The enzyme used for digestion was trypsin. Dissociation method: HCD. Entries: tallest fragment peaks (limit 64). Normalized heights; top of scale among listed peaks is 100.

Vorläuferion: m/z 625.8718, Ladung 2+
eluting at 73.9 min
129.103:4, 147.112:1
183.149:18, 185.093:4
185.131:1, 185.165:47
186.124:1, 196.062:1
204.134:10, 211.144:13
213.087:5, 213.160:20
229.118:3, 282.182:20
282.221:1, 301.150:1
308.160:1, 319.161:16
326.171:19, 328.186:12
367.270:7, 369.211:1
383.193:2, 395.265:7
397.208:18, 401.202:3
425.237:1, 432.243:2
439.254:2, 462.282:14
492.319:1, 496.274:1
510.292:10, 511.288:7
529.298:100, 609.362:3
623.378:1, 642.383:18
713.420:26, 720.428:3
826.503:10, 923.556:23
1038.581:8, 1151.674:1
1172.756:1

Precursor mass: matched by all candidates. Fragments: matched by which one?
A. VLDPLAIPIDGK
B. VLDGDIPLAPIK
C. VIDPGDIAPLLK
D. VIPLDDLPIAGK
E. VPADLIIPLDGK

Chosen: A (VLDPLAIPIDGK). Matched ions (b and y): 16 for A, 7 for B, 9 for C, 6 for D and 10 for E.

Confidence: 0.95
Fragment matches: y5 at 529.30; a2 at 185.17; y7 at 713.42; y9 at 923.56; b2 at 213.16; internal PLA at 282.18; internal LDP at 326.17; internal PL-CO at 183.15; y6 at 642.38; internal DPLA at 397.21; y3 at 319.16; y9^2 at 462.28; internal PL at 211.14; b3 at 328.19; y8 at 826.50; y2 at 204.13; y10 at 1038.58; internal PLAI at 395.27; y5-H2O at 511.29; internal DP at 213.09; internal DP-CO at 185.09; y1-H2O at 129.10; b6 at 609.36; internal LD at 229.12; internal PIDG at 383.19; y4 at 432.24; internal LDPL at 439.25; y3-H2O at 301.15; y1 at 147.11; internal PLAIP at 492.32; y2-H2O at 186.12; y11 at 1151.67; b4 at 425.24